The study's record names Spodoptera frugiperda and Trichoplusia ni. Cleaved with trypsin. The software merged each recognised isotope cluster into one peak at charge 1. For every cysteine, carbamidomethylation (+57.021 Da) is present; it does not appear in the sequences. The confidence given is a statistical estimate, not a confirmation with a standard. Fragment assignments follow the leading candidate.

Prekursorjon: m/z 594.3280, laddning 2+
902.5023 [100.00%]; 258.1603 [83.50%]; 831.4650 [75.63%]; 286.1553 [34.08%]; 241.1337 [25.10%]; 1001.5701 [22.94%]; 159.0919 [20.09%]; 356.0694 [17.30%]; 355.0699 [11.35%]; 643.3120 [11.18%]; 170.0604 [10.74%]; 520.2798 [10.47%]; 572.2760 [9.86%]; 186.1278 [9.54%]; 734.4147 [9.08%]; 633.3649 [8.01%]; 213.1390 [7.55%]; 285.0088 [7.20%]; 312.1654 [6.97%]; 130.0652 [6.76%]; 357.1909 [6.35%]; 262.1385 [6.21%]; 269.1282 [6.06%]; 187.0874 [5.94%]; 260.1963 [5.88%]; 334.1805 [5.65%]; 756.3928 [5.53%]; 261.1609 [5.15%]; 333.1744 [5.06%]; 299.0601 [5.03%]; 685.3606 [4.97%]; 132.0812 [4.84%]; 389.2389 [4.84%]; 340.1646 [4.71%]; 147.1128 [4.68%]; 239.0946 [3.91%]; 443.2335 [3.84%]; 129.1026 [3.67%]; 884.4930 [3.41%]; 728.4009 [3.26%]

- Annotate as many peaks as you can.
  147.1128,y1 +K
260.1963,y2 +L
389.2389,y3 +E
520.2798,y4 +M
633.3649,y5 +L
734.4147,y6 +T
831.4650,y7 +P
902.5023,y8 +A
1001.5701,y9 +V
286.1553,b2 +WV
357.1909,b3 +A
129.1026,y1-H2O
884.4930,y8-H2O
258.1603,a2
443.2335,int. PTLM
572.2760,int. PTLME
685.3606,int. PTLMEL
159.0919,Imm-W

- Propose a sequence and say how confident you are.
  WVAPTLMELK
Confidence: confident, 99%
Alternative assignments: none in contention